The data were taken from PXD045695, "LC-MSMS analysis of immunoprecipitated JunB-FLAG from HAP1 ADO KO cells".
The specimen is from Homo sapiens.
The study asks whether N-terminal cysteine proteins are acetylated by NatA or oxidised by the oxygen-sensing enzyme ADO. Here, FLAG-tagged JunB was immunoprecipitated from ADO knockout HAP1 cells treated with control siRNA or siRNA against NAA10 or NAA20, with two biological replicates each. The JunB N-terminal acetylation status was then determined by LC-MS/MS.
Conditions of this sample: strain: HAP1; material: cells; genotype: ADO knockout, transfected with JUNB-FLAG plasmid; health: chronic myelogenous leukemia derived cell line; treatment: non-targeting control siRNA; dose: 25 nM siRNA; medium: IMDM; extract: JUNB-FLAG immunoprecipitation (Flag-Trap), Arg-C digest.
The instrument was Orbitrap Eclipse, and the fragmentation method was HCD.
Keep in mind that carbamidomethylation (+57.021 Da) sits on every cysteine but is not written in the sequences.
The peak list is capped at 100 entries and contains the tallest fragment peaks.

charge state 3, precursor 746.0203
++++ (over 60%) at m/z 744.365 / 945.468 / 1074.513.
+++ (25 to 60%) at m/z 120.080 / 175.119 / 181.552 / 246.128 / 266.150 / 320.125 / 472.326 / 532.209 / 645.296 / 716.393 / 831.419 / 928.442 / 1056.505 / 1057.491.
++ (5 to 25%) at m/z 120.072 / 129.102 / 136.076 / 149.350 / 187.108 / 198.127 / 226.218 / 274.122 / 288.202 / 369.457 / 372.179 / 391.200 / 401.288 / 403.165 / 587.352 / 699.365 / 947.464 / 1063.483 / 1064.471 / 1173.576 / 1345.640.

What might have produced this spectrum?
- CLEELVFGDVENDEDALLR, secure

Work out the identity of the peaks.
120.080 = Imm-F, 175.119 = y1, 246.128 = a2, 274.122 = b2, 288.202 = y2, 320.125 = internal-FGD, 372.179 = internal-LEE, 401.288 = y3, 403.165 = b3, 472.326 = y4, 532.209 = b4, 587.352 = y5, 645.296 = b5, 699.365 = y6-NH3, 716.393 = y6, 744.365 = b6, 831.419 = y7, 928.442 = y8-NH3, 945.468 = y8, 1056.505 = y9-H2O, 1057.491 = y9-NH3, 1063.483 = b9, 1074.513 = y9, 1173.576 = y10, 1345.640 = y12